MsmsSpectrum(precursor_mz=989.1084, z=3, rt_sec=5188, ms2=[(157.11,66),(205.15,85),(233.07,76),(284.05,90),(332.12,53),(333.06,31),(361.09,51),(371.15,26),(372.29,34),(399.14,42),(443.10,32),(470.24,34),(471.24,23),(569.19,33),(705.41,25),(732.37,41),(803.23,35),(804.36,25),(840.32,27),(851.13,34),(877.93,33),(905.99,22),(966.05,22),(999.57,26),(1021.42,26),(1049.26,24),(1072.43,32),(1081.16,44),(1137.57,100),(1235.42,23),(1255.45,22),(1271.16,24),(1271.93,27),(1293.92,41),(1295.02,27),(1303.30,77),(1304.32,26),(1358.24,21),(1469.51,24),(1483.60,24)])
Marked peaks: y2 +HK (284.05), y3 +D (399.14), y4 +A (470.24), y5 +V (569.19), y6 +Y (732.37), y7 +A (803.23), y9 +M(+15.99)A (1021.42), y13 (1469.51), y16++ +DGL (877.93), y18++ +NE (999.57), y19++ +Y (1081.16), y20++ +I (1137.57), y23++ +PYA (1303.30), b2 +TM (233.07), b3 +Q (361.09), y24-H2O++ (1358.24), a2 (205.15)
Possible sequences:
#1 TMQPYAIYNEDGLDFADM(+15.99)AAYVADHK (confidence 99%)
Chemical formula: C131H189N31O44S2
Mass error: +3.0 ppm
Cleavages seen: 14 of 25
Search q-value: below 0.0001
Protein match: Glutamate dehydrogenase (gluD, D6GU59)
Protein positions: 249-274
Taxon: Filifactor alocis
Neutral mass: 2964.303 Da
Residues the ladder does not order: T1-M2, P4-A6, N9-E10, D11-L13, D14-D17, M18-A19, H25-K26

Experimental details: The sample was taken from Filifactor alocis. Sample details: material: cells; medium: fastidious anaerobe agar; time: 3 days; extract: tryptic digest (PreOmics iST). The protein sample was treated with trypsin for digestion. Measured on Orbitrap Fusion (HCD). Fragment masses are of low resolution, good to about 0.5 m/z.